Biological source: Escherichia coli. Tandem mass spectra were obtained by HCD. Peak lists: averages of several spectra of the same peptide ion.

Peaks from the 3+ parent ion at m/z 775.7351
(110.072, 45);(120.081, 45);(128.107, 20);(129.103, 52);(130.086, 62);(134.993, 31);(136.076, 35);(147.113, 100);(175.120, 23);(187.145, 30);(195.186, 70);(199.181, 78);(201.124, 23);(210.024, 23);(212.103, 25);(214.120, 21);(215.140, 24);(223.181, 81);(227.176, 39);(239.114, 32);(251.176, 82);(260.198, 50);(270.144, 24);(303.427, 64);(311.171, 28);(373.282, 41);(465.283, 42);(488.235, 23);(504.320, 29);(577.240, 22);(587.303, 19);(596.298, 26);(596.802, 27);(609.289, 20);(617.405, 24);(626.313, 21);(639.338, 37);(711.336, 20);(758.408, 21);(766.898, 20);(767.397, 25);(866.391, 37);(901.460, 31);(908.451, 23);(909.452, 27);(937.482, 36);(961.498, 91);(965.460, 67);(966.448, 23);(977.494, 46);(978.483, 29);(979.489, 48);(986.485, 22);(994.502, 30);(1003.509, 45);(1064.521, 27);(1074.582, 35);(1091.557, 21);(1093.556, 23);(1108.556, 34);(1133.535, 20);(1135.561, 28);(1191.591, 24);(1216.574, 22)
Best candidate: IITHPNFNGNT[Acetyl]LDNDIMLIK (confidence 99%)
Mods: acetylation on T11; Chemical formula: C103H165N27O32S; Bonds covered: 12 of 19
Peak assignments:
(110.072, 45) (immonium H);(120.081, 45) (immonium F);(128.107, 20) (n/a);(129.103, 52) (y1-H2O);(130.086, 62) (y1-NH3);(134.993, 31) (n/a);(136.076, 35) (n/a);(147.113, 100) (y1);(175.120, 23) (n/a);(187.145, 30) (y3++);(195.186, 70) (n/a);(199.181, 78) (a2);(201.124, 23) (n/a);(210.024, 23) (n/a);(212.103, 25) (n/a);(214.120, 21) (n/a);(215.140, 24) (n/a);(223.181, 81) (n/a);(227.176, 39) (b2);(239.114, 32) (n/a);(251.176, 82) (n/a);(260.198, 50) (y2);(270.144, 24) (n/a);(303.427, 64) (n/a);(311.171, 28) (n/a);(373.282, 41) (y3);(465.283, 42) (b4);(488.235, 23) (n/a);(504.320, 29) (y4);(577.240, 22) (n/a);(587.303, 19) (n/a);(596.298, 26) (n/a);(596.802, 27) (n/a);(609.289, 20) (n/a);(617.405, 24) (y5);(626.313, 21) (b11++);(639.338, 37) (n/a);(711.336, 20) (n/a);(758.408, 21) (n/a);(766.898, 20) (n/a);(767.397, 25) (n/a);(866.391, 37) (n/a);(901.460, 31) (n/a);(908.451, 23) (n/a);(909.452, 27) (n/a);(937.482, 36) (b8);(961.498, 91) (y8);(965.460, 67) (n/a);(966.448, 23) (n/a);(977.494, 46) (b9-NH3);(978.483, 29) (b9-NH3 M+1);(979.489, 48) (n/a);(986.485, 22) (n/a);(994.502, 30) (b9);(1003.509, 45) (n/a);(1064.521, 27) (n/a);(1074.582, 35) (y9);(1091.557, 21) (n/a);(1093.556, 23) (n/a);(1108.556, 34) (b10);(1133.535, 20) (n/a);(1135.561, 28) (n/a);(1191.591, 24) (n/a);(1216.574, 22) (n/a)